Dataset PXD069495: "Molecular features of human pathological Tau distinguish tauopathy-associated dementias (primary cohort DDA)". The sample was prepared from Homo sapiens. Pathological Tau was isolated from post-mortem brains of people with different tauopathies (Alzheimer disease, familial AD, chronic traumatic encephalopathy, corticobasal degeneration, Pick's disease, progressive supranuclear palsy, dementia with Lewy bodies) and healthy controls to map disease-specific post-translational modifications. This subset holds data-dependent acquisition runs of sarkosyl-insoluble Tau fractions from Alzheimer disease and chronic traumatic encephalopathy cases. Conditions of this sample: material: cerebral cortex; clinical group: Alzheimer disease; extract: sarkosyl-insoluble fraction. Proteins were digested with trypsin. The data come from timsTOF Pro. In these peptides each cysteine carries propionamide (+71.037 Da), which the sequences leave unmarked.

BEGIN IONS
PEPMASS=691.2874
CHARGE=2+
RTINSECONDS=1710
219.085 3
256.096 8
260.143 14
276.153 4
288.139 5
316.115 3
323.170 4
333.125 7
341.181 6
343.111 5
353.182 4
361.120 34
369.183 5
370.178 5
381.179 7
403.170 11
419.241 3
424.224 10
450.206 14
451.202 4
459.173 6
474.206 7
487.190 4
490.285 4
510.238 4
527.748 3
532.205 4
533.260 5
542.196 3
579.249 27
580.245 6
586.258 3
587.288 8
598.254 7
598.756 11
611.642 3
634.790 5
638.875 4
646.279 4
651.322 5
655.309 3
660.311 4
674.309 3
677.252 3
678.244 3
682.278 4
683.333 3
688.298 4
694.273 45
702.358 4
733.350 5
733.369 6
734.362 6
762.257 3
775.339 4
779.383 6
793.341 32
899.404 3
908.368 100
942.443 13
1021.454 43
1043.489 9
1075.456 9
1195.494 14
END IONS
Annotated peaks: y2 (276.153), y3 (450.206), y4 (579.249), y5 (694.273), y6 (793.341), y7 (908.368), y8 (1021.454), y9 (1195.494), y9 2+ (598.254), b3 (361.120), b4 (474.206), b6 (688.298), y5-NH3 (677.252), y6-H2O (775.339), b3-H2O (343.111), a3 (333.125), precursor-H2O 2+ (682.278), CI-CO internal (260.143), CI internal (288.139), DVDE internal (459.173), ECID internal (532.205)
Candidate: GECIDVDECEK (prob. 99%)
PTMs: only the fixed ones | Chemical formula: C54H88N14O24S2 | Calculated monoisotopic mass: 1380.5537 Da | Precursor error: +4.7 ppm | Bond coverage: 8 of 10 | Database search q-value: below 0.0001 | Organism: Homo sapiens | Order not fixed by the main ion series: G1-E2, E10-K11